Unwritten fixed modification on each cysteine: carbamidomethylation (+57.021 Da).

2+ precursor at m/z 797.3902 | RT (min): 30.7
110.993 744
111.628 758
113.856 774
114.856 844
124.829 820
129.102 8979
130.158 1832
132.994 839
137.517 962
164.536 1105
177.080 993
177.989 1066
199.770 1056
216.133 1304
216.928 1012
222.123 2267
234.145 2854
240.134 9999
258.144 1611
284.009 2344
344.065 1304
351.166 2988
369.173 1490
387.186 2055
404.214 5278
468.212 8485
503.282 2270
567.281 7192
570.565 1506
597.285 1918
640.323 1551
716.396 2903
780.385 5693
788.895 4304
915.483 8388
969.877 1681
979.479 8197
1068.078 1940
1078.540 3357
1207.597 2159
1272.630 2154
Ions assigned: 240.134 -> b2-18, 129.102 -> y1-18, 468.212 -> y4, 915.483 -> y9-64, 979.479 -> y9, 567.281 -> y5, 780.385 -> y7, 404.214 -> y4-64, 1078.540 -> y10, 234.145 -> y2, 503.282 -> y5-64, 1207.597 -> y11, 1272.630 -> y12-64, 387.186 -> b3, 597.285 -> b5-18, 258.144 -> b2, 369.173 -> b3-18, 216.133 -> y2-18
Candidates:
- EKEEVAQNVVSM[Oxidation]SK	confident
Mods: oxidation on M12
Chemical formula: C65H112N18O26S
Calculated monoisotopic mass: 1592.7716 Da
Precursor mass error: -3.6 ppm
Share of listed intensity explained: 70%
Taxon: Homo sapiens
Neutral mass: 1592.766 Da

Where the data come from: The sample was prepared from Homo sapiens. Note that fragmentation was by HCD.